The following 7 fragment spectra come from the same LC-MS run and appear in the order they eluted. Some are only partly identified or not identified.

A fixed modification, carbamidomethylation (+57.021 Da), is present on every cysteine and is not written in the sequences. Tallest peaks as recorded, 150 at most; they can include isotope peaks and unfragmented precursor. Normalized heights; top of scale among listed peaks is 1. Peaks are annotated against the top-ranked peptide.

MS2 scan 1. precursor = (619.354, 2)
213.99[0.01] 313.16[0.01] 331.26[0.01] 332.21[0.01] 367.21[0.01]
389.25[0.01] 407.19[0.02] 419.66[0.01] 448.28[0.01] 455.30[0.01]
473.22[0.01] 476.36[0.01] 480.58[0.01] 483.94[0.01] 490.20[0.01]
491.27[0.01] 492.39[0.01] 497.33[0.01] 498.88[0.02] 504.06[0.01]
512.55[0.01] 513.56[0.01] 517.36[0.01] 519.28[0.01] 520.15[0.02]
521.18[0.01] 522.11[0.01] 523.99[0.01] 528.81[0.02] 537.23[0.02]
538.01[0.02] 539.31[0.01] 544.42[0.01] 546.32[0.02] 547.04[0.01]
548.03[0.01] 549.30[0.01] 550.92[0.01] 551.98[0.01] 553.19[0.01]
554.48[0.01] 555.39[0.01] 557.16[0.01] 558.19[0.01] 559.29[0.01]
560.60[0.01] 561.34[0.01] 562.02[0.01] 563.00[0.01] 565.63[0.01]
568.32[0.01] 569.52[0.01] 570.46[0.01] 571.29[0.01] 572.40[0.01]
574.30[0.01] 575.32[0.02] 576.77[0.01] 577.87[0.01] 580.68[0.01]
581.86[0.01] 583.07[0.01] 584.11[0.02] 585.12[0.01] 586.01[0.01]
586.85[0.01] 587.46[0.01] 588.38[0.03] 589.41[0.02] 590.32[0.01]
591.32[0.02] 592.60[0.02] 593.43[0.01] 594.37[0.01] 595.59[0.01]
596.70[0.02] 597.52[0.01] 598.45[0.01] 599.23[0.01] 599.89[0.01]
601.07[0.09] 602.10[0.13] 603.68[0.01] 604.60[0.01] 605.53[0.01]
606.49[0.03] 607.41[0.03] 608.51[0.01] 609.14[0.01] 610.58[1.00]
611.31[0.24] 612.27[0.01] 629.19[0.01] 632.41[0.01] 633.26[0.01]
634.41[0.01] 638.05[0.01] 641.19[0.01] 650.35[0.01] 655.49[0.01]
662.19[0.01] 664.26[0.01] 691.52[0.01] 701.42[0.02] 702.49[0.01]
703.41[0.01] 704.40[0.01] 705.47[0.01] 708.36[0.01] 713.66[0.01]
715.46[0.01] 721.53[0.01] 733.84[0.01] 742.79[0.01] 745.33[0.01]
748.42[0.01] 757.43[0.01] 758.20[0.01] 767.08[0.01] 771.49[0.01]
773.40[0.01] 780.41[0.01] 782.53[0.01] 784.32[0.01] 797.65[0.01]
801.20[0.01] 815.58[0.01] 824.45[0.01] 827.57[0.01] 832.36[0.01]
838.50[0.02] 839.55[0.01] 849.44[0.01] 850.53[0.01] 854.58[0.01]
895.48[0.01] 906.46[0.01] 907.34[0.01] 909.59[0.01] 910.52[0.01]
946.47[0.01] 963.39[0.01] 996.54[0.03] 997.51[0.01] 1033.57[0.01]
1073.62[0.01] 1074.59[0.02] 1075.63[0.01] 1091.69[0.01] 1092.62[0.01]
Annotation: 588.38: y5, 996.54: y9, 498.88: y9^2, 610.58: precursor-H2O^2, 611.31: precursor-NH3^2, 997.51: y9 M+1
Assignment: QISAHLAQNKK [0.90]
Chemical formula: C53H92N18O16
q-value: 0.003
Source protein: 30S ribosomal protein S15 (CHLRE_06g264300v5, A8HWZ8)

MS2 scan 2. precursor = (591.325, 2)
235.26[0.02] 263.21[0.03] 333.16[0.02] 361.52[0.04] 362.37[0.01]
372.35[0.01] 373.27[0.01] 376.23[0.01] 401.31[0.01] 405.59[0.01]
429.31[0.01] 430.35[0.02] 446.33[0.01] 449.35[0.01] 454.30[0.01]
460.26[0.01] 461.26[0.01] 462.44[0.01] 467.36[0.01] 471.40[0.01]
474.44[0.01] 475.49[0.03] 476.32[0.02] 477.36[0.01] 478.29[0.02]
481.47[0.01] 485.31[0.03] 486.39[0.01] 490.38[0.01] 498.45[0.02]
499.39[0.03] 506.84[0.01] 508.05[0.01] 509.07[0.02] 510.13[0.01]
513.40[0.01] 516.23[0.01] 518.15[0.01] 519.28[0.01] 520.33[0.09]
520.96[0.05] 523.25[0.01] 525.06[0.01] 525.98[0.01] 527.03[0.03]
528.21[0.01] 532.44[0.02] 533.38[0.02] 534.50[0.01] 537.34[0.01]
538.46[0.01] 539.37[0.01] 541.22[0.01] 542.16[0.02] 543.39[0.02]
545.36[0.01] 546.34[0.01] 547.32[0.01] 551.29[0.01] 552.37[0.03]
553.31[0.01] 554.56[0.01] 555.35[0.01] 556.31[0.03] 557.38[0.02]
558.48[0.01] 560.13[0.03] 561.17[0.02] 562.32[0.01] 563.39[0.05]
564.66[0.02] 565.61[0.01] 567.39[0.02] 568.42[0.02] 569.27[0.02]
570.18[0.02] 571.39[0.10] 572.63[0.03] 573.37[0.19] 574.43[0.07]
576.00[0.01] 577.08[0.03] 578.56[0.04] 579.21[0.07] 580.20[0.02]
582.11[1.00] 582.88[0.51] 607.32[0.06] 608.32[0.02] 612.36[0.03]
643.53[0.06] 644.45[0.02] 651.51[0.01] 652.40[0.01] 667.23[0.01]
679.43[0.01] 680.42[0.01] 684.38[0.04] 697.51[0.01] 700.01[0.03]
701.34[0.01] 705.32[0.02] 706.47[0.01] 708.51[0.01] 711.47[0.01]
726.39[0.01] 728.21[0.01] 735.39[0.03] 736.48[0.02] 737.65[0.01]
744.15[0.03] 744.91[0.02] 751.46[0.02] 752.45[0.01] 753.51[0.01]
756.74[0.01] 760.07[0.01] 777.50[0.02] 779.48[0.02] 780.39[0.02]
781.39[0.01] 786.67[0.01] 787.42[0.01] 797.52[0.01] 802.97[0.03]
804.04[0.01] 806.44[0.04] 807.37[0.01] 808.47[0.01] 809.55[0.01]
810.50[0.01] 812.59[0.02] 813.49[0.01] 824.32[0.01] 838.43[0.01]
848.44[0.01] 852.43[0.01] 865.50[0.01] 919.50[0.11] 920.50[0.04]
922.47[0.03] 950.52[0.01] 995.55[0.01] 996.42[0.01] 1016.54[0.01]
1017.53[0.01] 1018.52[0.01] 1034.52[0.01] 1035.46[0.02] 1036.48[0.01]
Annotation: 705.32: y6, 806.44: y7, 919.50: y8, 263.21: b2, 235.26: a2, 582.11: precursor-H2O^2, 807.37: y7 M+1
Assignment: YVLTTQTLDK [0.95]
Chemical formula: C53H88N12O18
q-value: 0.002
Source protein: S1 motif domain-containing protein (CHLRE_12g490000v5, A0A2K3D261)

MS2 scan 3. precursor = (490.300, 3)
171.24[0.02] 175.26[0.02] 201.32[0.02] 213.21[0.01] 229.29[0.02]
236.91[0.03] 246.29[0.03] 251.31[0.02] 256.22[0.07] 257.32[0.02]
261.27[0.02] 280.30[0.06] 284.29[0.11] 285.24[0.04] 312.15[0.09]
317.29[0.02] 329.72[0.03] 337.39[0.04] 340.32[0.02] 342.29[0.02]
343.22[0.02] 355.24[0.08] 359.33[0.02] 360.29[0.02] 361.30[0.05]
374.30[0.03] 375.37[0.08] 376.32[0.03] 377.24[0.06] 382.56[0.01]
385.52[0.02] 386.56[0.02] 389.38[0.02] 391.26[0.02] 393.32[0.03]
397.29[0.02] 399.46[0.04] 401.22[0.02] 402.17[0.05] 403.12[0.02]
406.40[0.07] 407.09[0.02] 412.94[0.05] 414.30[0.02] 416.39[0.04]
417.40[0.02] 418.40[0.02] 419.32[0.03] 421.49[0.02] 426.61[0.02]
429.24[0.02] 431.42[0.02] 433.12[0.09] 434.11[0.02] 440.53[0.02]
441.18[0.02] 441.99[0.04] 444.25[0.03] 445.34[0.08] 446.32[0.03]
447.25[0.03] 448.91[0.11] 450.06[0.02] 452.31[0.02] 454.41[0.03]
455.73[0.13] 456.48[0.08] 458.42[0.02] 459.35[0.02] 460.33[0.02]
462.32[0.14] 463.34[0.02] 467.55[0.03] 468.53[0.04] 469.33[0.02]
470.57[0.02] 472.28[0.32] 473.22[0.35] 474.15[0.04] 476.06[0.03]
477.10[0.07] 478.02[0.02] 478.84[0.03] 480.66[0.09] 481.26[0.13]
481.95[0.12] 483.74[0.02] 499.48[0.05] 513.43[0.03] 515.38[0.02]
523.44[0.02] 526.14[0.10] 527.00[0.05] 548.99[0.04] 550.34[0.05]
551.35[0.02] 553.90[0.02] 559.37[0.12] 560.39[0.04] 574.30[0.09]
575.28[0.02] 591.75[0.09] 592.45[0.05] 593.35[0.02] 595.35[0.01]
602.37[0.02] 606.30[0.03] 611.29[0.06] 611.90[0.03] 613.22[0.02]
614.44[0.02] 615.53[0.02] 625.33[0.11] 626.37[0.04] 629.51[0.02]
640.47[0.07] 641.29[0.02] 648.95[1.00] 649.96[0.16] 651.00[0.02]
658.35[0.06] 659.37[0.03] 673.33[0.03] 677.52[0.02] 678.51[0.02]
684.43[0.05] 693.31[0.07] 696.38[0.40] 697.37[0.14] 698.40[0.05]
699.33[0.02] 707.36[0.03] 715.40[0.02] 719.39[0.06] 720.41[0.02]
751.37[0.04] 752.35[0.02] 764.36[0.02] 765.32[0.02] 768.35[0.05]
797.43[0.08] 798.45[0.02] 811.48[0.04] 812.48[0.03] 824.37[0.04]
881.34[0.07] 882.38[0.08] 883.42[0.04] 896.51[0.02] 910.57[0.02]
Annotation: 472.28: y4, 559.37: y5, 658.35: y6, 811.48: b7, 910.57: b8, 455.73: b8^2, 481.26: b4-NH3, 560.39: y5 M+1, 659.37: y6 M+1, 812.48: b7 M+1
Assignment: IRVESLLVSPISR [0.85]
Chemical formula: C65H117N19O19

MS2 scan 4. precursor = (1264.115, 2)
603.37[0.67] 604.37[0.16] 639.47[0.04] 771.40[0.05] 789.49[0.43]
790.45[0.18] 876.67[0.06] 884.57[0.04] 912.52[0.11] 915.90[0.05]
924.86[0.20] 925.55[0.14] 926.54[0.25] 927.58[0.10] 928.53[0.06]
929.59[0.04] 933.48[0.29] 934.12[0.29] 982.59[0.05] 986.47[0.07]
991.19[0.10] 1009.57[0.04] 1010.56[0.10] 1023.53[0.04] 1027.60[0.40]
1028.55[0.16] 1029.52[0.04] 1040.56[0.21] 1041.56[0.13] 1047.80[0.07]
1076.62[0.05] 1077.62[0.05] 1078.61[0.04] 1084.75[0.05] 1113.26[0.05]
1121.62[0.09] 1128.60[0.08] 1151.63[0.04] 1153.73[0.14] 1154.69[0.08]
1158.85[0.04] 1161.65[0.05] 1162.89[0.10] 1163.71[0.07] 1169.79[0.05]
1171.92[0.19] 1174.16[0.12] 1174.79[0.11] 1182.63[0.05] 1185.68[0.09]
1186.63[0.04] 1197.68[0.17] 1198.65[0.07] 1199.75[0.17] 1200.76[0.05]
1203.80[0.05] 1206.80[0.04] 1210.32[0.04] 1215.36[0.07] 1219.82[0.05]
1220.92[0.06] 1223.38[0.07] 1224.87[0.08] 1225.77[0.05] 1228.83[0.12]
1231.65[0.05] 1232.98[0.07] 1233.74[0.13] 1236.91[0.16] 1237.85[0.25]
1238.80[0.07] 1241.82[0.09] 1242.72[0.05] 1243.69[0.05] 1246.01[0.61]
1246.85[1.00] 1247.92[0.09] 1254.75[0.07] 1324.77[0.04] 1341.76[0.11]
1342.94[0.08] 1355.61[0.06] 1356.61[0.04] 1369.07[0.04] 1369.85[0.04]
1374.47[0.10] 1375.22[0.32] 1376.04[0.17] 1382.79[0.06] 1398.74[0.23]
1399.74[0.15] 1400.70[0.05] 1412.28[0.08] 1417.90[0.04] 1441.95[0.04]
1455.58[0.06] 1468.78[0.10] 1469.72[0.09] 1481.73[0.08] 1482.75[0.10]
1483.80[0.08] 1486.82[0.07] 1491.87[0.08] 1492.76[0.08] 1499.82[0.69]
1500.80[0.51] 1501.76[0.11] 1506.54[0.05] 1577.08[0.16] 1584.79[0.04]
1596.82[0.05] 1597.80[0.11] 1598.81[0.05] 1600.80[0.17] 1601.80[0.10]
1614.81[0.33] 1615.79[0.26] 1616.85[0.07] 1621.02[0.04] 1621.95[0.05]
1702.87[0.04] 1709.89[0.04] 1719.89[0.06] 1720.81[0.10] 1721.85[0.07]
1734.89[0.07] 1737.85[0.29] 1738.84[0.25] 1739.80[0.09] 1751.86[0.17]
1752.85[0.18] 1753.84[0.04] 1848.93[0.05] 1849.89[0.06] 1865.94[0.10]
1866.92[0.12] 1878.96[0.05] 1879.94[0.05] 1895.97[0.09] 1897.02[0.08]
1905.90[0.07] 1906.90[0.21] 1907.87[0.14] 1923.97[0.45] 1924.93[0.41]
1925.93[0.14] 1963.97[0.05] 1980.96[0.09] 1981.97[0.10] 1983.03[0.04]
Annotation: 603.37: y5, 789.49: y6, 926.54: y7, 1040.56: y8, 1153.73: y9, 1341.76: y11, 1398.74: y12, 1499.82: y13, 1614.81: y14, 1751.86: y15, 1865.94: y16, 933.48: y16^2, 1980.96: y17, 991.19: y17^2, 912.52: b8, 1027.60: b9, 1128.60: b10, 1185.68: b11, 1486.82: b14, 1600.80: b15, 1737.85: b16, 1923.97: b17, 771.40: y6-H2O, 1023.53: y8-NH3, 1324.77: y11-NH3, 1481.73: y13-H2O, 1482.75: y13-NH3, 1596.82: y14-H2O, 1597.80: y14-NH3, 1734.89: y15-NH3, 1848.93: y16-NH3, 1963.97: y17-NH3, 1009.57: b9-H2O, 1010.56: b9-NH3, 1355.61: b13-H2O, 1468.78: b14-H2O, 1719.89: b16-H2O, 1720.81: b16-NH3, 1905.90: b17-H2O, 1906.90: b17-NH3, 884.57: a8, 1709.89: a16, 1895.97: a17, 604.37: y5 M+1, 790.45: y6 M+1, 927.58: y7 M+1, 1028.55: b9 M+1, 1041.56: y8 M+1, 1154.69: y9 M+1, 1186.63: b11 M+1, 1342.94: y11 M+1, 1399.74: y12 M+1, 1483.80: y13-NH3 M+1, 1500.80: y13 M+1, 1598.81: y14-NH3 M+1, 1601.80: b15 M+1, 1615.79: y14 M+1, 1721.85: b16-NH3 M+1, 1738.84: b16 M+1, 1752.85: y15 M+1, 1849.89: y16-NH3 M+1, 1866.92: y16 M+1, 1907.87: b17-NH3 M+1, 1924.93: b17 M+1, 1981.97: y17 M+1
Assignment: AITFIDNHDTGSTLNHWPFPSR at M+1 [0.99]
Chemical formula: C114H164N32O34
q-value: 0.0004
Source protein: Alpha-amylase (CHLRE_08g362450v5, A0A2K3DGK5)

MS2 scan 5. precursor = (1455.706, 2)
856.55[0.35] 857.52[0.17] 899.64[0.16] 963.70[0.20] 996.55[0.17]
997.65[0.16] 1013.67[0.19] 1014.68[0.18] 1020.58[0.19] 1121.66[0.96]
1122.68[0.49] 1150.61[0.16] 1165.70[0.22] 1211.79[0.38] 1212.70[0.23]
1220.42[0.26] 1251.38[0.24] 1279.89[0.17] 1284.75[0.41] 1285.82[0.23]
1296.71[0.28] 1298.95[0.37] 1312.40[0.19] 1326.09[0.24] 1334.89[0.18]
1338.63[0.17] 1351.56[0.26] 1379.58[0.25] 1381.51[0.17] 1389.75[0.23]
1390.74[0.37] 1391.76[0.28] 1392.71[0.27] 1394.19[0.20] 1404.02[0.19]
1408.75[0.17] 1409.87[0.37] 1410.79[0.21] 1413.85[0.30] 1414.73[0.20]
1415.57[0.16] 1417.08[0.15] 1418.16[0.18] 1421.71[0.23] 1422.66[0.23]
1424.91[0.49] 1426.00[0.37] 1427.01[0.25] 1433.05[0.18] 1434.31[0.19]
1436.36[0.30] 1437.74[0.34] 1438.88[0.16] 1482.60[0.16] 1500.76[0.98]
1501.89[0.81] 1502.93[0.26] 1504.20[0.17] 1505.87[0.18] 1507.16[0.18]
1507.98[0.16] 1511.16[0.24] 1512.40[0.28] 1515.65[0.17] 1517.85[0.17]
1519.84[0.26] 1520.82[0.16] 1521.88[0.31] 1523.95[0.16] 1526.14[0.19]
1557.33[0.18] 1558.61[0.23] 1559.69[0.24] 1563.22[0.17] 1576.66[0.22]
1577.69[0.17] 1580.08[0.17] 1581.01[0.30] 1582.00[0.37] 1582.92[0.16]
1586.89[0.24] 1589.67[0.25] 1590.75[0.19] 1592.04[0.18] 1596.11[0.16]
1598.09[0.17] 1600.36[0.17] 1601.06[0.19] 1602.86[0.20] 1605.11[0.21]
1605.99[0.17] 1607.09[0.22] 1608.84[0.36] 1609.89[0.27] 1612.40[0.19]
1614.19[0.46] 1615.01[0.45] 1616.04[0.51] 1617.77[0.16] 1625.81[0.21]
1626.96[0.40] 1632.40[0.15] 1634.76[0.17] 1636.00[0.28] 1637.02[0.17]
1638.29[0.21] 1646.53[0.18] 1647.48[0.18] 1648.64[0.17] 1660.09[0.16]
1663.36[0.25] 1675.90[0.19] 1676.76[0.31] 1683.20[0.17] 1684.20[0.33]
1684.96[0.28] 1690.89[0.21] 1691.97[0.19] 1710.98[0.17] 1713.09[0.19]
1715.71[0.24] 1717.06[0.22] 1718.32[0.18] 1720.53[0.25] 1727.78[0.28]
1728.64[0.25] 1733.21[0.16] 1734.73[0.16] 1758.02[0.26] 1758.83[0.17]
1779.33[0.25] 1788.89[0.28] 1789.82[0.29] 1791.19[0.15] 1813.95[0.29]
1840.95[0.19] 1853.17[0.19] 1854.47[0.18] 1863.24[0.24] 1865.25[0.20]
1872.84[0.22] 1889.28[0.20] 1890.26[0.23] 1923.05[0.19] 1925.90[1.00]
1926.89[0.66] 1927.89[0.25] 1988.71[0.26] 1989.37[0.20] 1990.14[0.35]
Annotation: 1121.66: y10, 1284.75: y11, 1413.85: y12, 1500.76: y13, 1840.95: y16, 1298.95: y22^2, 1296.71: b11, 1409.87: b12, 1625.81: b14, 1788.89: b15, 1608.84: b14-NH3, 1122.68: y10 M+1, 1285.82: y11 M+1, 1410.79: b12 M+1, 1414.73: y12 M+1, 1501.89: y13 M+1, 1609.89: b14-NH3 M+1, 1789.82: b15 M+1
Assignment: IEAPWVDEELNISEYPLSAAYCLAR at M+1 [0.90]
Chemical formula: C131H197N31O42S
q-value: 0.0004
Source protein: Uncharacterized protein (CHLRE_01g009950v5, A8JCZ5)

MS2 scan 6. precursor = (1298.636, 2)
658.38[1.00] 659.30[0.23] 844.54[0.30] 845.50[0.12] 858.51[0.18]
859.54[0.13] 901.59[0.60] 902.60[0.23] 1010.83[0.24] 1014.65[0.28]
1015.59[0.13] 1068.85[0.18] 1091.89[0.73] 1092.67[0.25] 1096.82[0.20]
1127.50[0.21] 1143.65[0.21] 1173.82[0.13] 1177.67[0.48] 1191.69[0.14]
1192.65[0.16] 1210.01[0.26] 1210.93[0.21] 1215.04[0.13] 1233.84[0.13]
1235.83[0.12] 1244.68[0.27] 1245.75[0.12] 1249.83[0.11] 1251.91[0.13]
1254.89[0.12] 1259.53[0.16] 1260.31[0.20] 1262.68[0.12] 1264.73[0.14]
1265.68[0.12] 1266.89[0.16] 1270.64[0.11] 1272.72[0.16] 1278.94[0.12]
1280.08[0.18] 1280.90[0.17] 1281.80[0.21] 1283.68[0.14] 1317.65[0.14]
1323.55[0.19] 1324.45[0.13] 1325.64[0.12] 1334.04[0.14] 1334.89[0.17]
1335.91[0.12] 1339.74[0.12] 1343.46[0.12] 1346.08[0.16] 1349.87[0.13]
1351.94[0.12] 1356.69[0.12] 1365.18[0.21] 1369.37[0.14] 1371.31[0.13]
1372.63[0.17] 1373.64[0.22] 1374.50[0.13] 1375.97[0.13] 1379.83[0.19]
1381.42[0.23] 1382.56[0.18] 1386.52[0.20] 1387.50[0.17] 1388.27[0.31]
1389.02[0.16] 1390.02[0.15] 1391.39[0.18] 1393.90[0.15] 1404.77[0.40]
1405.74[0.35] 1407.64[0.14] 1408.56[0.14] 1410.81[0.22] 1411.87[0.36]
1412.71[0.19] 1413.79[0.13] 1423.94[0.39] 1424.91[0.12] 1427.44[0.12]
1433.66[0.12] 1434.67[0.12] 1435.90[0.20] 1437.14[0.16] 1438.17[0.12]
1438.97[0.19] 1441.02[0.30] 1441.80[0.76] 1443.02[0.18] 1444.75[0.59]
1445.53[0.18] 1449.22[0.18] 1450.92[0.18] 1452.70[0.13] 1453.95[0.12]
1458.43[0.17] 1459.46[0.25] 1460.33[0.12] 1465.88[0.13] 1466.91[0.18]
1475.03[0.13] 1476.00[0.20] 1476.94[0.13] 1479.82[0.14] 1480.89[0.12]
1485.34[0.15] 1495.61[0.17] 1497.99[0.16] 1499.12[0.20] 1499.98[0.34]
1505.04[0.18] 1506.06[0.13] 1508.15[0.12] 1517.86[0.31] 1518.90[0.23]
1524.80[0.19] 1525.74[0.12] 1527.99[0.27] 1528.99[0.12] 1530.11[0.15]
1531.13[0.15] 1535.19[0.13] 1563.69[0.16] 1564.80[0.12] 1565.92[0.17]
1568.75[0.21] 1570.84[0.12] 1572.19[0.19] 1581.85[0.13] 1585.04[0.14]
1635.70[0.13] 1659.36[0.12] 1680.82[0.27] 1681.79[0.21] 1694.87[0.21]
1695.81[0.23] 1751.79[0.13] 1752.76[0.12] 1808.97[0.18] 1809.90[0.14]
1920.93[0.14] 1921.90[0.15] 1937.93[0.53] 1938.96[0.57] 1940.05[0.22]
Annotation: 658.38: y6, 844.54: y7, 901.59: y8, 1014.65: y9, 1143.65: y10, 1244.68: y11, 1404.77: y12, 1517.86: y13, 1680.82: y14, 1808.97: y15, 1091.89: y18^2, 1191.69: b10, 1452.70: b12, 1581.85: b13, 1694.87: b14, 1937.93: b16, 1920.93: b16-NH3, 659.30: y6 M+1, 845.50: y7 M+1, 902.60: y8 M+1, 1015.59: y9 M+1, 1245.75: y11 M+1, 1405.74: y12 M+1, 1518.90: y13 M+1, 1681.79: y14 M+1, 1695.81: b14 M+1, 1809.90: y15 M+1, 1921.90: b16-NH3 M+1, 1938.96: b16 M+1
Assignment: DNLAPLYQYLCTELGWPLDSAR at M+1 [0.90]; or DNLAPLYQ(+0.98)YLCTELGWPLDSAR [0.05]
Either deamidation, or the instrument picked a heavier isotope.
Chemical formula: C117H175N29O36S
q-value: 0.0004
Source protein: 26S proteasome regulatory subunit RPN7 (CHLRE_13g581450v5, A0A2K3D0E5)

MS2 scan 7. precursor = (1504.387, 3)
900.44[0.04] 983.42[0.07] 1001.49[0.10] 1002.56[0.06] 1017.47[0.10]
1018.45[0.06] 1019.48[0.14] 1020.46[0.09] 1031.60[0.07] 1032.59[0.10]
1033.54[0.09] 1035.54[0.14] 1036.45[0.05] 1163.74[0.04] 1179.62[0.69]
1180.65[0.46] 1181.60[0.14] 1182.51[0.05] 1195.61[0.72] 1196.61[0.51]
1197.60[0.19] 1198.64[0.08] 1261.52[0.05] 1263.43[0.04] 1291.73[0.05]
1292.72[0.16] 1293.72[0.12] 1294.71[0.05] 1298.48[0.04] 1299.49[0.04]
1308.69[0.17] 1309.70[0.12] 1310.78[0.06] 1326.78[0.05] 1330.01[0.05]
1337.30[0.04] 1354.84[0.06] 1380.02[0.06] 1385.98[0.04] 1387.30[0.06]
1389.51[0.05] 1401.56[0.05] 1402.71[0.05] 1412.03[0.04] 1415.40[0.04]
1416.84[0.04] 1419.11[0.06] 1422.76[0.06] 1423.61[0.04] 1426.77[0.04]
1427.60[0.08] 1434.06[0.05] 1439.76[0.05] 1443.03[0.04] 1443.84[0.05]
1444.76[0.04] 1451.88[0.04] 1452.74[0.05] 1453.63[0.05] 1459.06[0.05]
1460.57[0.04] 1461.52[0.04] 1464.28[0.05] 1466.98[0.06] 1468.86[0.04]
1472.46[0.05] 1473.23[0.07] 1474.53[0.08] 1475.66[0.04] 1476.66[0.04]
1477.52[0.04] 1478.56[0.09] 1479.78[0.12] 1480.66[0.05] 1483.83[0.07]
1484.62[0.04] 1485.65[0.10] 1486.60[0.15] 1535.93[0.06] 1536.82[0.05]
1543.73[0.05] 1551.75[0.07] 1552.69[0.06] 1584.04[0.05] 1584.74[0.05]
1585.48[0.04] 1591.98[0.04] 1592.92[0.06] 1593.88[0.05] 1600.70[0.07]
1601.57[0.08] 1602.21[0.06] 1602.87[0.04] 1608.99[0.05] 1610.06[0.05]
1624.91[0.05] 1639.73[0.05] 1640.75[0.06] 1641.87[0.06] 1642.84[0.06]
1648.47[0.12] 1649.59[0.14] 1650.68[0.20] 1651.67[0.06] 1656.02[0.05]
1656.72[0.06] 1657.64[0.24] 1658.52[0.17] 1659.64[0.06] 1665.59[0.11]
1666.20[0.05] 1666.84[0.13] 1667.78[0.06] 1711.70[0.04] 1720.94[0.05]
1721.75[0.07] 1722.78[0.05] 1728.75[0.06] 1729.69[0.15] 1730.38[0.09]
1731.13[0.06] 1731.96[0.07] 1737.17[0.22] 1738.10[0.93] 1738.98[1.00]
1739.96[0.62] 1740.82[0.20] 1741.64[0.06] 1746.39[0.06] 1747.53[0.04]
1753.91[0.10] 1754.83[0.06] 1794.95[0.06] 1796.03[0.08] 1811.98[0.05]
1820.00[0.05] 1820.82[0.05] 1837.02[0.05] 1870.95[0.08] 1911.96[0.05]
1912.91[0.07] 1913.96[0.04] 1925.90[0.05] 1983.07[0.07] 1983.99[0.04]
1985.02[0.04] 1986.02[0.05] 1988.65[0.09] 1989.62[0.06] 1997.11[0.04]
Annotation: 1195.61: y10, 1308.69: y11, 1551.75: y13, 1666.84: y14, 1035.54: b8, 1017.47: b8-H2O, 1018.45: b8-H2O M+1, 1036.45: b8 M+1, 1196.61: y10 M+1, 1309.70: y11 M+1, 1552.69: y13 M+1, 1667.78: y14 M+1
Assignment: M(+15.99)FETFSYLPPLSDEQIAAQVDYIVAN(+0.98)GWIPCLEFAESDK [0.45]; or M(+15.99)FETFSYLPPLSDEQIAAQVDYIVANGWIPCLEFAESDK at M+1 [0.40]
Either deamidation, or the instrument picked a heavier isotope.
Source protein: Ribulose bisphosphate carboxylase small subunit, chloroplastic 2 (RBCS2, P08475)

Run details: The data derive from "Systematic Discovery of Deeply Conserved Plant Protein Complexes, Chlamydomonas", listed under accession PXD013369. Sample organism: Chlamydomonas reinhardtii. Sample conditions: run type: fraction series; material: whole cells; fraction: 50. Peptides were produced with trypsin as the protease. The method of fragmentation was CID. Fragment masses are of low resolution, good to about 0.5 m/z.